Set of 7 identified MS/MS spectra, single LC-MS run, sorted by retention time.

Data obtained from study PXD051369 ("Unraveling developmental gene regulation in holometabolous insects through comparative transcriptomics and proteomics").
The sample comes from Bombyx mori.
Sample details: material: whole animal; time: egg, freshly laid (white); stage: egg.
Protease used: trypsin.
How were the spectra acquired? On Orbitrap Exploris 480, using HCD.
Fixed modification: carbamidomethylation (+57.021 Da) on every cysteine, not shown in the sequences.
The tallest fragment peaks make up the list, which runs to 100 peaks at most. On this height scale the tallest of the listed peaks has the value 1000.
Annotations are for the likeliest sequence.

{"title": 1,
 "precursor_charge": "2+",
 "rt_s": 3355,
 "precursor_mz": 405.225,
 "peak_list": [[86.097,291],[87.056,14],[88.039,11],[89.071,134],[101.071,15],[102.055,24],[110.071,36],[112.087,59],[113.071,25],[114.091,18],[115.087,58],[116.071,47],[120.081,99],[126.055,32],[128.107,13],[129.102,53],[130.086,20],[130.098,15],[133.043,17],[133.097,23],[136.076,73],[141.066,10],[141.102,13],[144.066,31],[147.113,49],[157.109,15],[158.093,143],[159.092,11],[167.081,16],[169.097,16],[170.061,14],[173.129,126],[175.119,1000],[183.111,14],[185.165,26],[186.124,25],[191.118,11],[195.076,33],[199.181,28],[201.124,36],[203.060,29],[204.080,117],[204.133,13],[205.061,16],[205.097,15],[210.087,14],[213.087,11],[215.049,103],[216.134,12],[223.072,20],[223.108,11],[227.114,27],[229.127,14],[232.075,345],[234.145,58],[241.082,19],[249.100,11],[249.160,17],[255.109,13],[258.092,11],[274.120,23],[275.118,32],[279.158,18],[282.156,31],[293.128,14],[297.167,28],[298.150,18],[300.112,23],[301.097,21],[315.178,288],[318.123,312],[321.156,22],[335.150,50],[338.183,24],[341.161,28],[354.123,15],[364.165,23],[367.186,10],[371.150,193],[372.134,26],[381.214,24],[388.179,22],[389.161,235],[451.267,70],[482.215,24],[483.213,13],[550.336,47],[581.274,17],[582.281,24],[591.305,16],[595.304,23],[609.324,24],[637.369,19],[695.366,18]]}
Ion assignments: y1 +K = 147.113, y2 +S = 234.145, y3 +F = 381.214, y5 +EV = 609.324, b2 +SI = 201.124, y1-H2O = 129.102, y1-NH3 = 130.086, y2-H2O = 216.134, b2-H2O = 183.111, a2 = 173.129, imm(L/I) = 86.097, imm(E) = 102.055, imm(F) = 120.081
Proposed peptide: SIEVFSK
ID confidence: very likely
Next best: none in contention
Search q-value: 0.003
Neutral mass: 808.435 Da

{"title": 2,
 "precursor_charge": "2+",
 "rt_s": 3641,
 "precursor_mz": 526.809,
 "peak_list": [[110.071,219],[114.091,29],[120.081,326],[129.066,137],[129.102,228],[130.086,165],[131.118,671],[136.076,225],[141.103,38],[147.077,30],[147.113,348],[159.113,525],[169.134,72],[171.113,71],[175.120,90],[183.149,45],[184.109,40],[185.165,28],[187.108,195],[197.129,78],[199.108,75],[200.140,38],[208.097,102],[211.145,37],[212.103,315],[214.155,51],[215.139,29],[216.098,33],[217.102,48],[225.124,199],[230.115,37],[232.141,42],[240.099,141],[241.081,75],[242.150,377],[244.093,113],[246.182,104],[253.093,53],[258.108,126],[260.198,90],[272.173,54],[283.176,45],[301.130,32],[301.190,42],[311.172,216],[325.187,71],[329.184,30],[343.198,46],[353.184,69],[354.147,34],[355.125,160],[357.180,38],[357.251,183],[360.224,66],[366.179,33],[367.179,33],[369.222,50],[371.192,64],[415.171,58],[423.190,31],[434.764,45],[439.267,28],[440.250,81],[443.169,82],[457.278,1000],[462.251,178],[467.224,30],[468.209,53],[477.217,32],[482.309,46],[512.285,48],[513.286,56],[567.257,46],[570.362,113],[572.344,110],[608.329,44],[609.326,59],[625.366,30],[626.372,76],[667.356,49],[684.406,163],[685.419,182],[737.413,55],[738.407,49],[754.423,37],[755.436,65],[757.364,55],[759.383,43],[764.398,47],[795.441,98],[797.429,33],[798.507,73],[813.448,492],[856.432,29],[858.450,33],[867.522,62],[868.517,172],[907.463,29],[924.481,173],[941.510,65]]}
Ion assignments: y1 +K = 147.113, y2 +L = 260.198, y4 +HD = 512.285, y5 +L = 625.366, b2 +SV = 187.108, y1-H2O = 129.102, y1-NH3 = 130.086, a2 = 159.113, imm(H) = 110.071
Proposed peptide: SVLQLHDLK
ID confidence: very likely
Next best: none in contention
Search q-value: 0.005
Neutral mass: 1051.603 Da
Further peaks fit a co-eluting peptide: LQENLPNVK (2+, m/z 527.80): b2 = 242.150, y2 = 246.182, y3 = 360.224, b3 = 371.192, y4 = 457.278, y5 = 570.362, y6 = 684.406, y7 = 813.448, y8 = 941.510

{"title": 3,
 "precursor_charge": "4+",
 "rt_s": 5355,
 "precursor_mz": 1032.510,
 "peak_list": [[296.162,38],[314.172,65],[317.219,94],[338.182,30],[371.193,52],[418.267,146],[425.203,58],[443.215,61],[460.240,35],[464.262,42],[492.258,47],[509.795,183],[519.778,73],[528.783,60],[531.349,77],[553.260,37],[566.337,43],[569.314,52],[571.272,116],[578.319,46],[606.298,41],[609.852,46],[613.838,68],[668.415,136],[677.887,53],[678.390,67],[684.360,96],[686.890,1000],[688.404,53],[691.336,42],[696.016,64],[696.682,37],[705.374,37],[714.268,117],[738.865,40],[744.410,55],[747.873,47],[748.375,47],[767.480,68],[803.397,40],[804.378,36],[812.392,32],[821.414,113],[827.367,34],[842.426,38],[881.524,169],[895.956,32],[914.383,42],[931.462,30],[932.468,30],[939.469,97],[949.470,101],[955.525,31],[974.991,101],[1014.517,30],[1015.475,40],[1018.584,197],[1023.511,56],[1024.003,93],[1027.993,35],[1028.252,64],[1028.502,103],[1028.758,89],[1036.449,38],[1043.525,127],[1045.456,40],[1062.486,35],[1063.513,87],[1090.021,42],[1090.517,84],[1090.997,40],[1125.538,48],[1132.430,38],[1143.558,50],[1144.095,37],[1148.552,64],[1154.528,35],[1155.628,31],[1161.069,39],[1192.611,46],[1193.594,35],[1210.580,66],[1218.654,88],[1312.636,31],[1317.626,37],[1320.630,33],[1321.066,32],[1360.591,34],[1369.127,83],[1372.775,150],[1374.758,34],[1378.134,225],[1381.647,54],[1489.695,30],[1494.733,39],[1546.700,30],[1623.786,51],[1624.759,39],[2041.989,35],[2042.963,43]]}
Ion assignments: y3 +VAK = 317.219, y4 +T = 418.267, y5 +L = 531.349, y6 +H = 668.415, y7 +V = 767.480, y8 +N = 881.524, y9 +H = 1018.584, y9++ = 509.795, y10++ +I = 566.337, y11++ +S = 609.852, y13 +PG = 1372.775, y13++ = 686.890, y14++ +D = 744.410, y17++ +TSD = 895.956, y18++ +S = 939.469, y19++ +A = 974.991, y20++ +H = 1043.525, y20+++ = 696.016, y32+++ = 1148.552, b3 +EAL = 314.172, b4 +E = 443.215, b5 +Q = 571.272, b6 +I = 684.360, b7 +H = 821.414, b8 +Q = 949.470, b9 +N = 1063.513, b10 +F = 1210.580, b12 +GN = 1381.647, b12++ = 691.336, b13 +L = 1494.733, b13++ = 747.873, b14 +E = 1623.786, b14++ = 812.392, b18 = 2041.989, b19++ +H = 1090.021, b20++ +A = 1125.538, b25++ = 1378.134, y13-H2O++ = 677.887, b3-H2O = 296.162, b4-H2O = 425.203, b5-H2O = 553.260, b7-H2O = 803.397, b8-H2O = 931.462, b13-H2O++ = 738.865, b25-H2O++ = 1369.127, b29-NH3++ = 1546.700, parent-H2O++++ = 1027.993, parent-NH3++++ = 1028.252, internal SLH = 338.182, internal LEQ = 371.193, internal IHNV = 464.262, internal PGSIH = 492.258, internal PGSIHN = 606.298, y13-H2O++ isotope = 678.390, b13++ isotope = 748.375, b8-H2O isotope = 932.468, parent-NH3++++ isotope = 1028.502, parent-NH3++++ 2nd isotope = 1028.758, b19++ isotope = 1090.517
Proposed peptide: EALEQIHQNFGNLESMSLHASTSDDPGSIHNVHLTVAK
ID confidence: very likely
Next best: none in contention
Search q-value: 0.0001
Neutral mass: 4126.011 Da

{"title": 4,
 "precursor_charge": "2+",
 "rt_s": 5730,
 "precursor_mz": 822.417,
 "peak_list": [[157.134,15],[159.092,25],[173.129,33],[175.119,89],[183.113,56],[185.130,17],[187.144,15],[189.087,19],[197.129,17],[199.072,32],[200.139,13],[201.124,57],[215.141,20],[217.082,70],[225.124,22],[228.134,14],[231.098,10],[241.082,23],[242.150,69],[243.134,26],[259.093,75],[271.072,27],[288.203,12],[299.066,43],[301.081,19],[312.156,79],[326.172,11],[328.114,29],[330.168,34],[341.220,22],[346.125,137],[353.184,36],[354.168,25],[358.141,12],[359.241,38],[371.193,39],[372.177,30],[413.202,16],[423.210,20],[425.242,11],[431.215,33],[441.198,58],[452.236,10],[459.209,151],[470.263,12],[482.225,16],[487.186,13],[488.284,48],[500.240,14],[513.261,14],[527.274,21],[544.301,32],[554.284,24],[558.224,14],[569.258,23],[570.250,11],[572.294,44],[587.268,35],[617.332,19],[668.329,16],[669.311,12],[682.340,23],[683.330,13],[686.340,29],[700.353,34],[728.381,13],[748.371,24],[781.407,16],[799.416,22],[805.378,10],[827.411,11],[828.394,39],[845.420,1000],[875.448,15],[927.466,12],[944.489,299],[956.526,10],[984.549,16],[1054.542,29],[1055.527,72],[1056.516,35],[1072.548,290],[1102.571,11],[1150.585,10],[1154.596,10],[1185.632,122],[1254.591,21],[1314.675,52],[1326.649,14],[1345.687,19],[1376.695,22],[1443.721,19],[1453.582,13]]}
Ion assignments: y1 +R = 175.119, y2 +L = 288.203, y3 +A = 359.241, y4 +E = 488.284, y5 +E = 617.332, y6 +M = 748.371, y7 +P = 845.420, y7++ = 423.210, y8 +V = 944.489, y9 +Q = 1072.548, y10 +L = 1185.632, y11 +E = 1314.675, y12 +E = 1443.721, b2 +LS = 201.124, b3 +E = 330.168, b4 +E = 459.209, b5 +L = 572.294, b6 +Q = 700.353, b7 +V = 799.416, y7-H2O = 827.411, y7-NH3 = 828.394, y8-NH3 = 927.466, y9-H2O = 1054.542, y9-NH3 = 1055.527, b2-H2O = 183.113, b3-H2O = 312.156, b4-H2O = 441.198, b5-H2O = 554.284, b6-H2O = 682.340, b6-NH3 = 683.330, b7-H2O = 781.407, a2 = 173.129, a4 = 431.215, a5 = 544.301, internal AL-CO = 157.134, internal AL = 185.130, internal SE-CO = 189.087, internal VP = 197.129, internal SE-H2O = 199.072, internal QV-CO = 200.139, internal EL-CO = 215.141, internal SE = 217.082, internal EL-H2O = 225.124, internal QV = 228.134, internal EE-CO = 231.098, internal EE-H2O = 241.082, internal LQ = 242.150, internal EL = 243.134, internal EE = 259.093, internal SEE-H2O = 328.114, internal LQV = 341.220, internal SEE = 346.125, internal ELQ-H2O = 353.184, internal EEL-H2O = 354.168, internal ELQ = 371.193, internal EEL = 372.177, internal ELQV = 470.263, internal PMEE = 487.186, internal PMEEA = 558.224
Proposed peptide: LSEELQVPMEEALR
ID confidence: near certain
Next best: none in contention
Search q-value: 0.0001
Organism: Bombyx mori
Neutral mass: 1642.819 Da

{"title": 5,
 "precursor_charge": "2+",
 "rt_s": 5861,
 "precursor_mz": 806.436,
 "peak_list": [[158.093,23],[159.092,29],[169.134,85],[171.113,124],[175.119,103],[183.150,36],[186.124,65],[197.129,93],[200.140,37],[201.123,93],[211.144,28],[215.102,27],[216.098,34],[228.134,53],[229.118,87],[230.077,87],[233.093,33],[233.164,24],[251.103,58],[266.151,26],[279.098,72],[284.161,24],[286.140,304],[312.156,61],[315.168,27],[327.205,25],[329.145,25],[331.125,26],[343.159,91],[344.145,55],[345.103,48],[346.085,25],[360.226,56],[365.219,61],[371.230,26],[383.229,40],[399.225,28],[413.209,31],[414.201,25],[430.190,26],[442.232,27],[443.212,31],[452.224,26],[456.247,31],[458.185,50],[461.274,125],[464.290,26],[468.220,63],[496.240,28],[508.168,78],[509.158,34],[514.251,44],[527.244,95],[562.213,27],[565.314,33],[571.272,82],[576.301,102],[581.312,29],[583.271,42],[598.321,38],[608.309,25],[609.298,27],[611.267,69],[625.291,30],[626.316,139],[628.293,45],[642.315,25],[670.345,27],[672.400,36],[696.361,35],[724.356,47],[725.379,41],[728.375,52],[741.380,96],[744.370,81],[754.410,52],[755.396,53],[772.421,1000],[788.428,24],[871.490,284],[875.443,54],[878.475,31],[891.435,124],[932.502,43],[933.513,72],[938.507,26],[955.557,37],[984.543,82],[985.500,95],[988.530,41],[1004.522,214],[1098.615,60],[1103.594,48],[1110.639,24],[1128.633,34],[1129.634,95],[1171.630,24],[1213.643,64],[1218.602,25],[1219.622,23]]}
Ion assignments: y3 +NVK = 360.226, y4 +T = 461.274, y5 +D = 576.301, y7 +PV = 772.421, y8 +V = 871.490, y10 +NL = 1098.615, y11 +D = 1213.643, b2 +AV = 171.113, b3 +D = 286.140, b4 +L = 399.225, b5 +D = 514.251, b6 +N = 628.293, b7 +L = 741.380, y7-H2O = 754.410, y7-NH3 = 755.396, y11-H2O++ = 598.321, b5-H2O = 496.240, b6-NH3 = 611.267, b7-NH3 = 724.356, a4 = 371.230, internal PVD = 312.156, internal TNV = 315.168, internal NLV = 327.205, internal DTN = 331.125, internal LDN = 343.159, internal DLD = 344.145, internal DNLV = 442.232, internal VDLD = 443.212, internal LDNL = 456.247, internal DLDN = 458.185, internal PVDTN = 527.244, internal PVDTNV = 626.316
Proposed peptide: AVDLDNLVPVDTNVK
ID confidence: near certain
Next best: none in contention
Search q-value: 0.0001
Neutral mass: 1610.857 Da

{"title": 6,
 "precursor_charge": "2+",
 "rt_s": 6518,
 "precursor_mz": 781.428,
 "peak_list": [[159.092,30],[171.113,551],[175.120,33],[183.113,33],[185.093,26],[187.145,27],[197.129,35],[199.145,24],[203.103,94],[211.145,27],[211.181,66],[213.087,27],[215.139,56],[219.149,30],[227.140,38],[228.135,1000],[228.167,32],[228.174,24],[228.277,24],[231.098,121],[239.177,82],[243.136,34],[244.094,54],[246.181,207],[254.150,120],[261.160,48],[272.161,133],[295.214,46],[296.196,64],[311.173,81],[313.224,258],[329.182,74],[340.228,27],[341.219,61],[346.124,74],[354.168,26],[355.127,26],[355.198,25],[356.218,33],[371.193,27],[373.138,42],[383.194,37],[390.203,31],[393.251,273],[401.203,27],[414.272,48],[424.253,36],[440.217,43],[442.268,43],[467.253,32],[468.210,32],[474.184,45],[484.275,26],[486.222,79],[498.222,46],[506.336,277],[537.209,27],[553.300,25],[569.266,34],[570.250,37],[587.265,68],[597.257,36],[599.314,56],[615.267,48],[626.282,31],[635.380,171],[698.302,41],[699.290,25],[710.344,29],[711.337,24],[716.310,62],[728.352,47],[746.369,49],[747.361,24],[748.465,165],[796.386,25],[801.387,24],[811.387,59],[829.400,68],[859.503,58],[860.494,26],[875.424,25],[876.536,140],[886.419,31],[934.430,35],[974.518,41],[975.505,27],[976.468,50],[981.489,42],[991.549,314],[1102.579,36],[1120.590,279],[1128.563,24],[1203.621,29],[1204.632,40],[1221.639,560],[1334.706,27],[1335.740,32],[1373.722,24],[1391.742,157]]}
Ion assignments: y2 +VK = 246.181, y3 +F = 393.251, y4 +L = 506.336, y5 +E = 635.380, y6 +L = 748.465, y8 +DQ = 991.549, y9 +E = 1120.590, y10 +T = 1221.639, y12 +GL = 1391.742, b2 +GI = 171.113, b3 +G = 228.135, b4 +L = 341.219, b5 +T = 442.268, y7-NH3 = 859.503, y8-NH3 = 974.518, y9-H2O = 1102.579, y10-H2O = 1203.621, b5-H2O = 424.253, b6-H2O = 553.300, b8-H2O = 796.386, a4 = 313.224, a5 = 414.272, internal LT-CO = 187.145, internal LT-H2O = 197.129, internal TE-CO = 203.103, internal TE-H2O = 213.087, internal LT = 215.139, internal TE = 231.098, internal LE = 243.136, internal DQ = 244.094, internal GLT-H2O = 254.150, internal LF = 261.160, internal GLT = 272.161, internal TED = 346.124, internal EDQ-H2O = 355.127, internal LEL = 356.218, internal QLE = 371.193, internal EDQ = 373.138, internal ELF = 390.203, internal GLTE = 401.203, internal TEDQ = 474.184, internal QLEL = 484.275, internal EDQL = 486.222, y10-H2O isotope = 1204.632
Proposed peptide: GIGLTEDQLELFVK
ID confidence: near certain
Next best: none in contention
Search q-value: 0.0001
Organism: Bombyx mori
Neutral mass: 1560.841 Da

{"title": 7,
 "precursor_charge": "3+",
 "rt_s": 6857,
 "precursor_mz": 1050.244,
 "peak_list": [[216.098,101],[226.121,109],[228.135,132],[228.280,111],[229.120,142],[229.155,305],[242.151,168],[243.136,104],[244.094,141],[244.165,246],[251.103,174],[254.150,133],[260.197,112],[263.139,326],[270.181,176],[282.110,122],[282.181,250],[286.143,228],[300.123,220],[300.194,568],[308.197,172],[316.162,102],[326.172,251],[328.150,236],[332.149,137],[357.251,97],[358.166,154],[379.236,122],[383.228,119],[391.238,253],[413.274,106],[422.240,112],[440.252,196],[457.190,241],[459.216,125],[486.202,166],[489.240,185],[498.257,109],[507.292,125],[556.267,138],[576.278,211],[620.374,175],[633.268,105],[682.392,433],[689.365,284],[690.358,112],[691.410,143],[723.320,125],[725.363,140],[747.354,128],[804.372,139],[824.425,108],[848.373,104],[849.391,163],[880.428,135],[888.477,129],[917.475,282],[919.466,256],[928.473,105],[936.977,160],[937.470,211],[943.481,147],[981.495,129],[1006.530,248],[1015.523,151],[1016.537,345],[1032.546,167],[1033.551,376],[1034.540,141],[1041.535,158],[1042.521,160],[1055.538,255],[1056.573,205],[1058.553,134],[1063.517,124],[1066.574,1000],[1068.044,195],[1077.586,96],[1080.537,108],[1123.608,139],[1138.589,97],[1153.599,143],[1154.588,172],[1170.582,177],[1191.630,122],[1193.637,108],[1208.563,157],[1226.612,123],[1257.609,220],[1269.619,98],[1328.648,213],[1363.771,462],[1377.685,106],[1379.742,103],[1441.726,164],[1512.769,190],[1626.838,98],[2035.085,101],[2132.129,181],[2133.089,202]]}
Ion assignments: y2 +LK = 260.197, y9 = 1055.538, y10 +D = 1170.582, y11 +S = 1257.609, y12 +A = 1328.648, y13 +L = 1441.726, y14 +A = 1512.769, y19 = 2035.085, y20 +P = 2132.129, y20++ = 1066.574, b3 +SIV = 300.194, b4 +L = 413.274, y8-NH3 = 981.495, b3-H2O = 282.181, b27-H2O++ = 1379.742, internal LPP = 308.197, internal PPLA = 379.236, internal PPLAQ = 507.292
Proposed peptide: SIVLSAFSVLPPLAQLALASDGETHEELLK
ID confidence: very likely
Next best: none in contention
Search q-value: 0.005
Neutral mass: 3147.710 Da